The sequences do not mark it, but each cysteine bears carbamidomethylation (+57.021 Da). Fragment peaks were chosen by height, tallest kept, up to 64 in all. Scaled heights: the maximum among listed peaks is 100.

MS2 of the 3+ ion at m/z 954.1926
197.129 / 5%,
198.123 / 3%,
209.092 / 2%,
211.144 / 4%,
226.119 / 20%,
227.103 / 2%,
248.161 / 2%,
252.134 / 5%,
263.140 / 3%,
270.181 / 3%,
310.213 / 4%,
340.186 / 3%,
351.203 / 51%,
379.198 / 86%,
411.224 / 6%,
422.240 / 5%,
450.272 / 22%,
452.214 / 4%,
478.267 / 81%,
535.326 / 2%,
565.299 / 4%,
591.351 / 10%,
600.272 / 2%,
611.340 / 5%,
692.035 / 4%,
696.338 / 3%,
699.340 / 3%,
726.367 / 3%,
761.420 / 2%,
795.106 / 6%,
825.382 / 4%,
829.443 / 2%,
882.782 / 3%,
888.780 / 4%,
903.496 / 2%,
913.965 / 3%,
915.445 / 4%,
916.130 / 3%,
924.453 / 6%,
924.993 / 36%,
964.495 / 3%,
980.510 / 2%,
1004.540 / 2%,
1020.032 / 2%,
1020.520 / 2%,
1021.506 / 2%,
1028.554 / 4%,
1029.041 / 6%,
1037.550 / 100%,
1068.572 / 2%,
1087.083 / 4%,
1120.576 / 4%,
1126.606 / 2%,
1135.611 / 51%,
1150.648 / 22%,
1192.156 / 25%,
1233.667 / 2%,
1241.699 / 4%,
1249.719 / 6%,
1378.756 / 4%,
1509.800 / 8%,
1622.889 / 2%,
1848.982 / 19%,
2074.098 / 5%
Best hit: [Gln->pyro-Glu]-QPAVVLPVPQPEIMEVPKAKDTVYTK
Confidence in the match: 99%
Not ruled out: n/a
Modified residues: cyclisation to pyroglutamate on the N-terminus; Elemental formula: C132H214N30O38S; Mass error: +3.6 ppm; Matched intensity: 90%; Backbone bonds with an ion: 16 of 25; Source protein: Beta-casein (CSN2, P05814); Protein's organism: Homo sapiens; Observed mass: 2859.556 Da
What each peak is: y2 +TK 248.16; y3 +Y 411.22; y5 +TV 611.34; y6 +D 726.37; y10 1150.65; y11 +V 1249.72; y12 +E 1378.76; y13 +M 1509.80; y14 +I 1622.89; y16 +PE 1848.98; y16²⁺ 924.99; y18 +PQ 2074.10; y18²⁺ 1037.55; y19²⁺ +V 1087.08; y20²⁺ +P 1135.61; y21²⁺ +L 1192.16; b2 +[Gln->pyro-Glu]-QP 209.09; b4 +AV 379.20; b5 +V 478.27; b6 +L 591.35; y17-NH3²⁺ 980.51; y18-NH3²⁺ 1029.04; y20-H2O²⁺ 1126.61; a3 252.13; a4 351.20; a5 450.27; internal PV 197.13; internal PQ-CO 198.12; internal LP 211.14; internal PQ 226.12; internal PE 227.10; internal VY 263.14; internal AVV 270.18; internal VLP 310.21; internal PEI 340.19; internal PVPQ 422.24; internal PQPE 452.21; internal PQPEI 565.30; internal PEIME 600.27; internal PQPEIM 696.34; internal PEIMEV 699.34

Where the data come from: The origin of the sample is Homo sapiens. Experimental condition: material: breast milk. Dissociation method: HCD.